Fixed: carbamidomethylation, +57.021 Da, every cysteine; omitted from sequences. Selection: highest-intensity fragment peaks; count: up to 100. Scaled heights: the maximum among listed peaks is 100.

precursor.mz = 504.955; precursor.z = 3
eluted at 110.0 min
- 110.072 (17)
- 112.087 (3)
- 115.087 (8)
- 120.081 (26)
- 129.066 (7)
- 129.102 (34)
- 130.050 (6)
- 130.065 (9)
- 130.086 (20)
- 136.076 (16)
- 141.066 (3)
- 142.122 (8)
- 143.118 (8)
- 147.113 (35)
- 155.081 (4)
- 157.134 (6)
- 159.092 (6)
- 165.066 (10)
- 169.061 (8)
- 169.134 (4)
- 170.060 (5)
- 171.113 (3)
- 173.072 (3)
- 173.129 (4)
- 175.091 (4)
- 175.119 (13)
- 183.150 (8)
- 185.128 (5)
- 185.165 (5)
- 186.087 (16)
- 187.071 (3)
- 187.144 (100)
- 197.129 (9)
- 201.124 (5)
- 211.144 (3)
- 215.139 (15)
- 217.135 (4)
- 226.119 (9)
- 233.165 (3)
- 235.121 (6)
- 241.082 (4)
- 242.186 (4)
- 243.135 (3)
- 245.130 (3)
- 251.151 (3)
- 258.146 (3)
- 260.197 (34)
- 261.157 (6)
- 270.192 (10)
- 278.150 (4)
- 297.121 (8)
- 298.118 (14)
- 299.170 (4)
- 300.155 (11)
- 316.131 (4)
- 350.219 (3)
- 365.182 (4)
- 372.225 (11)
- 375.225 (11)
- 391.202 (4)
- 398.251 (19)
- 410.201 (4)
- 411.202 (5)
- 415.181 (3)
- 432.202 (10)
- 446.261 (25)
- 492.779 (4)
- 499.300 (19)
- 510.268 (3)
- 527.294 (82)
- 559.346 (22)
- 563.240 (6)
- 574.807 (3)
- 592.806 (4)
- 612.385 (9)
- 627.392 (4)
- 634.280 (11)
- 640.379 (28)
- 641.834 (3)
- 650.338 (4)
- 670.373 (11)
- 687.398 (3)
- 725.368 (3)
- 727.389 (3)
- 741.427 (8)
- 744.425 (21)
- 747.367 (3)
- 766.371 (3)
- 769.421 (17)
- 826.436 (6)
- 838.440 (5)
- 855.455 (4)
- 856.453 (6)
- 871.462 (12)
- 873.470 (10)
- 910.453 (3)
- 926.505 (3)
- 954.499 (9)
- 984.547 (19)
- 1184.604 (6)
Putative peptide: RLQELEGQIADLK
ID confidence: 90%
Not ruled out: -
Chemical formula: C65H113N19O22; Monoisotopic mass: 1511.8308 Da; Intensity explained: 45%; Source protein: Chromosome-associated kinesin KIF4A (KIF4A, O95239); Residues: 601-613; Precursor neutral mass: 1511.843 Da; Order taken from the database: R1-L2
Fragment annotation: 112.09 -> immonium R-NH3 | 129.10 -> y1-H2O+ | 130.09 -> y1-NH3+ | 147.11 -> y1+ | 242.19 -> y2-H2O+ | 260.20 -> y2+ | 270.19 -> b2+ | 299.17 -> int GQI | 300.16 -> int LEG | 375.23 -> y3+ | 398.25 -> b3+ | 446.26 -> y4+ | 499.30 -> a4+ | 510.27 -> b4-NH3+ | 527.29 -> b4+ | 559.35 -> y5+ | 612.39 -> a5+ | 640.38 -> b5+ | 670.37 -> y6-NH3+ | 687.40 -> y6+ | 741.43 -> a6+ | 744.43 -> y7+ | 769.42 -> b6+ | 826.44 -> b7+ | 855.46 -> y8-H2O+ | 873.47 -> y8+ | 926.51 -> a8+ | 954.50 -> b8+

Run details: The sample analysed here came from Homo sapiens. Sample conditions: material: cell line; strain: JHOS4. The peptides result from digestion with trypsin. Method used for fragmentation: HCD.